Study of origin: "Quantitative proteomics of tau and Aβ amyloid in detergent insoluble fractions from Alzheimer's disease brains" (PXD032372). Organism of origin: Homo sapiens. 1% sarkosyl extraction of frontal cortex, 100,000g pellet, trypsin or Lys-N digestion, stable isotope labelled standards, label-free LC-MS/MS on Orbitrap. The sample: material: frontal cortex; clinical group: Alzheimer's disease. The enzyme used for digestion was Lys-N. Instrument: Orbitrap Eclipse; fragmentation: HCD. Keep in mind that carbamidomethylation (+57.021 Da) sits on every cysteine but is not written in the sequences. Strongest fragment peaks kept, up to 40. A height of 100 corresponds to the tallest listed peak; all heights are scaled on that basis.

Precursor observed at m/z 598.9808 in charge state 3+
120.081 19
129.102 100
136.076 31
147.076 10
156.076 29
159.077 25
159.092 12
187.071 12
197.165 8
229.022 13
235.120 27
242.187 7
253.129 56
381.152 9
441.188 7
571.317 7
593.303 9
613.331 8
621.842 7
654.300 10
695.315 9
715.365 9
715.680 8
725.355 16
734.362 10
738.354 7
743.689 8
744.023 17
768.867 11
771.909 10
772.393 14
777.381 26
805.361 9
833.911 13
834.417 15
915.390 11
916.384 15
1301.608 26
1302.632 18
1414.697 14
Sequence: KLSGVERANSVTWNPH
Est. probability: 90%
Calculated mass: 1793.9173 Da
Precursor mass error: +1.8 ppm
Share of listed intensity explained: 39%
Bonds covered: 6 of 15
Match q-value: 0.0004
Species: Homo sapiens
Neutral mass: 1793.921 Da
Peak identities: 156.076 (y1+), 159.092 (immonium W), 235.120 (y2-H2O+), 242.187 (b2+), 253.129 (y2+), 571.317 (b11++), 593.303 (precursor-NH3+++), 613.331 (b12-NH3++), 621.842 (b12++), 654.300 (y5+), 725.355 (y13-NH3++), 768.867 (y14-NH3++), 771.909 (b14++), 777.381 (y14++), 833.911 (y15++), 834.417 (y15++ isotope)